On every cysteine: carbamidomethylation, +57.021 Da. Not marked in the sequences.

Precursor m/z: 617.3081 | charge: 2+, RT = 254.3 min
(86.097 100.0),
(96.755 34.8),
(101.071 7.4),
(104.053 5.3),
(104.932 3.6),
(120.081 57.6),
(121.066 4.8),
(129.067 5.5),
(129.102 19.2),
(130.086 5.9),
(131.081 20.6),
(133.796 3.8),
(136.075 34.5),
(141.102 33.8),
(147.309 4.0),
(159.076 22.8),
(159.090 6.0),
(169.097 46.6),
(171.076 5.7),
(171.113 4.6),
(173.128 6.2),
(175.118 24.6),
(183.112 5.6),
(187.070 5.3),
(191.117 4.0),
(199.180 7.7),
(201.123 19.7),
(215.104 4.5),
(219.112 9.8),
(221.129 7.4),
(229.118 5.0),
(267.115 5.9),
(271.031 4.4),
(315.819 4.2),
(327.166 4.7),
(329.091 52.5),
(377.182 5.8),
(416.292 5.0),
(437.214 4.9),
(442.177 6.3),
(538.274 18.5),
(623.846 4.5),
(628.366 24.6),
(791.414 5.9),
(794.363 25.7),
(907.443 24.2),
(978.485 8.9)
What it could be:
  SAPALDELFDR, 99%
PTMs: none
Precursor mass error: -1.7 ppm
Matched intensity: 57%
Backbone bonds with an ion: 6 of 10
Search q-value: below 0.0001
Precursor neutral mass: 1232.602 Da
Residues the ladder does not order: S1-A2, D6-L8, F9-D10
Fragment ions:
86.097,imm L/I
120.081,imm F
169.097,internal-AP
141.102,internal-AP-28
794.363,y6
175.118,y1
907.443,y7
159.076,b2
131.081,a2
201.123,internal-LD-28
538.274,y9^2+
978.485,y8
229.118,internal-LD
437.214,y3
327.166,b4

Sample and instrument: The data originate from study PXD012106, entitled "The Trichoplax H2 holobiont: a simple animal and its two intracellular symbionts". The sample was taken from Trichoplax sp. H2. Experimental condition: material: whole animals. Cleaved with trypsin. The instrument in this experiment was Q Exactive; ions were fragmented by HCD.